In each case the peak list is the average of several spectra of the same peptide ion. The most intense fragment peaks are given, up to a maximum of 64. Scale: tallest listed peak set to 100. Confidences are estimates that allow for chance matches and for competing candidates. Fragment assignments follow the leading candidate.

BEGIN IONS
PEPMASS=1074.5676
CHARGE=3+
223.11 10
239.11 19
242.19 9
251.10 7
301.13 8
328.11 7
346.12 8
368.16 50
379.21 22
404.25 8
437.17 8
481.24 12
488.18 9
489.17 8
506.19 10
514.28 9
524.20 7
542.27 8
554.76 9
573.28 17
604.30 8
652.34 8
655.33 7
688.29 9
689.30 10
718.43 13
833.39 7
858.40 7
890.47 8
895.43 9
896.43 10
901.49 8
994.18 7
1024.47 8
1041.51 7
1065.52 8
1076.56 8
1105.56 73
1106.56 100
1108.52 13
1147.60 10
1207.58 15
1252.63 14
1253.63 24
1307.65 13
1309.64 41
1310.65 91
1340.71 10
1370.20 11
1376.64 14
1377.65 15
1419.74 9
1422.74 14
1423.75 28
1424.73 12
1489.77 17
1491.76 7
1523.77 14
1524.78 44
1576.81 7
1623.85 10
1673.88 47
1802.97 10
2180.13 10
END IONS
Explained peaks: 404.25 = y4+, 1802.97 = y16+, 1340.71 = y23++, 994.18 = y25+++, 379.21 = b3+, 542.27 = b4+, 833.39 = b6+, 1108.52 = b8+, 554.76 = b8++, 1207.58 = b9+, 604.30 = b9++, 1419.74 = b11+, 242.19 = y2-H2O+, 514.28 = a4+
Rank 1: LQHYYQFQVVIKPSPDNIQ[Deamidated]ELYLGSLK, 55%; else LQHYYQFQVVIKPSPDN[Deamidated]IQELYLGSLK, 20%; else LQHYYQFQ[Deamidated]VVIKPSPDNIQELYLGSLK, 15%

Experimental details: Species sampled: Escherichia coli. Method used for fragmentation: HCD.